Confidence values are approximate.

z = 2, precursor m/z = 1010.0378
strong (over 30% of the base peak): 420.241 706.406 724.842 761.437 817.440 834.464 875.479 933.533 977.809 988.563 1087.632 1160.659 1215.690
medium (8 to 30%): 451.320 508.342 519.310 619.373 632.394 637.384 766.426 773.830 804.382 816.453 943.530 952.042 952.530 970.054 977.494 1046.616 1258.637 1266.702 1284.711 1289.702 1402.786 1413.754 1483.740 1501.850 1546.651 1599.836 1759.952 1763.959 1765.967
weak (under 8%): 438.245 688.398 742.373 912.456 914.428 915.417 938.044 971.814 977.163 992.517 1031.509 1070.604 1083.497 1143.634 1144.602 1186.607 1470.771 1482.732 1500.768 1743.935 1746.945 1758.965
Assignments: {"y1 +K[+304.2071]": 451.32, "y2 +G": 508.34, "y3 +E": 637.38, "y4 +S[+79.9663]": 804.38, "y6 +VQ": 1031.51, "y7 +L": 1144.60, "y8 +N": 1258.64, "y10 +LE": 1500.77, "y11 +V": 1599.84, "b1 +[+304.2071]-D": 420.24, "b2 +V": 519.31, "b3 +L": 632.39, "b4 +E": 761.44, "b5 +N": 875.48, "b6 +L": 988.56, "b7 +V": 1087.63, "b8 +Q": 1215.69, "y3-H2O": 619.37, "y4-H3PO4": 706.41, "y5-H3PO4": 834.46, "y5-H2O": 914.43, "y5-NH3": 915.42, "y6-H3PO4": 933.53, "y7-H3PO4": 1046.62, "y8-H3PO4": 1160.66, "y9-H3PO4": 1289.70, "y10-H3PO4": 1402.79, "y10-NH3": 1483.74, "y10-NH3++": 742.37, "y11-H3PO4": 1501.85, "b7-NH3": 1070.60, "b9-H3PO4": 1284.71, "b10-H3PO4": 1413.75, "b11-H3PO4": 1470.77}
Top candidate: [+304.2071]-DVLENLVQS[+79.9663]EGK[+304.2071]
Assignment confidence: confident, 99%
Modifications: a TMTpro tag on the N-terminus, phosphorylation on S9 and a TMTpro tag on K12 | Molecular formula: C72[13C]14H146N17[15N]4O31P | Mass error: +1.4 ppm | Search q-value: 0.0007 | From protein: PRE-binding protein (PF3D7_1011800, Q8IJS7) | Protein's organism: Plasmodium falciparum | Precursor neutral mass: 2018.061 Da | Order not shown by the fragments: none

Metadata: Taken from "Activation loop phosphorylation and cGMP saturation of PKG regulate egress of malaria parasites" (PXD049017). The sample was obtained from Plasmodium falciparum 3D7. Sample conditions: strain: 3D7; material: schizonts; treatment: compound 2 for 2 h then washout for 15 min; extract: phosphopeptides (SMOAC TiO2 and Fe-NTA), high pH reversed-phase fraction; tmt mix: PKG-GFP control, pkg T695A and pkg T695E lines (rapamycin treated), 3 biological x 2 technical replicates; fraction: 4. The enzyme used for digestion was trypsin. The spectra come from Orbitrap Eclipse, and fragmentation was by CID.